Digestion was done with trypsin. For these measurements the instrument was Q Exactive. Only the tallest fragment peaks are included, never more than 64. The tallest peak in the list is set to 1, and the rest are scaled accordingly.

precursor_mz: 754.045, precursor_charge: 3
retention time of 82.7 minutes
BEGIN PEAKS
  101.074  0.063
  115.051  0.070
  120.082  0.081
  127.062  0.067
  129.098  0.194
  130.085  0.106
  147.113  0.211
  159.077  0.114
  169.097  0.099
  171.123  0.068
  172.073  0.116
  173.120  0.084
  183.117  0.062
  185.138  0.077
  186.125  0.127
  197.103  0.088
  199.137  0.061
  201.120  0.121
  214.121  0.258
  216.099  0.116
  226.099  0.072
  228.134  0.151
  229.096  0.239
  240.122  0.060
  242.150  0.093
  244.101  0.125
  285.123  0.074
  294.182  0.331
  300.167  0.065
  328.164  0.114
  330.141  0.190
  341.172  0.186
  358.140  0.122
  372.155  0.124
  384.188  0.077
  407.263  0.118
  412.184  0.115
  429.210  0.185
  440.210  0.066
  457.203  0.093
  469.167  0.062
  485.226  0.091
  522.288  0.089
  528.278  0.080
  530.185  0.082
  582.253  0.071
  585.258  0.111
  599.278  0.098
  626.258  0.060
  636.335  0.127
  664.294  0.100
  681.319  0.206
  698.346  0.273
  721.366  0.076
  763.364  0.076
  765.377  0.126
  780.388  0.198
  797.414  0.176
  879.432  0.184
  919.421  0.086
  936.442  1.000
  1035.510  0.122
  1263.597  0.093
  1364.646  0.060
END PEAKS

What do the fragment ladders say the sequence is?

Precursor neutral mass is 2259.113 Da (m/z 754.045, charge state 3+).

Starting from water plus a proton (19.018), the y series reads from the C-terminus:
y1 147.113: +128.095 = K
y2 294.182: +147.069 = F
y3 407.263: +113.081 = L/I
y4 522.288: +115.025 = D
y5 636.335: +114.047 = N
y6 765.377: +129.042 = E
y8 936.442: +171.065 = a gap that fits G + N (order open)
y9 1035.510: +99.068 = V
y? 1263.597: +228.087 = a gap that fits M + P, or N + N (order open)
y? 1364.646: +101.049 = T
The last y ion falls 895.47 short of MH+, which corresponds to a gap (residues unknown)

The b ladder begins at 1.007 (a proton) and is read from the N-terminus:
b2 214.121: +213.114 = a gap that fits G + R, or N + V (order open)
b3 328.164: +114.043 = N
b4 457.203: +129.039 = E
b5 585.258: +128.055 = Q
b6 698.346: +113.088 = L/I
b7 797.414: +99.068 = V

Across the two ladders, b 797.414 to the complement of y 1364.646: 99.07 = V

Putting the steps together: (213.114 Da)NEQLVVT(228.087 Da)V(171.065 Da)ENDLFK. This is not a full sequence. Leu and Ile weigh the same, so both are written L.

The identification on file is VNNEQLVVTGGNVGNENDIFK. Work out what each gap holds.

213.114 = VN (calculated 213.111)
228.087 = GGN (calculated 228.086)
171.065 = GN (calculated 171.064)
Total: 2259.113 Da calculated, 2259.113 Da from the precursor.

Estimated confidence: 99%
Peak assignments: 147.11 (y1) | 294.18 (y2) | 407.26 (y3) | 522.29 (y4) | 636.34 (y5) | 765.38 (y6) | 440.21 (y7²⁺) | 936.44 (y8) | 1035.51 (y9) | 1263.60 (y12) | 1364.65 (y13) | 214.12 (b2) | 328.16 (b3) | 457.20 (b4) | 585.26 (b5) | 698.35 (b6) | 797.41 (b7) | 130.09 (y1-NH3) | 919.42 (y8-NH3) | 681.32 (b6-NH3) | 780.39 (b7-NH3) | 186.13 (a2) | 300.17 (a3) | 429.21 (a4) | 115.05 (GG internal) | 159.08 (TG internal) | 172.07 (GN internal) | 216.10 (TGG internal) | 242.15 (QL internal) | 330.14 (TGGN internal) | 120.08 (imm. F)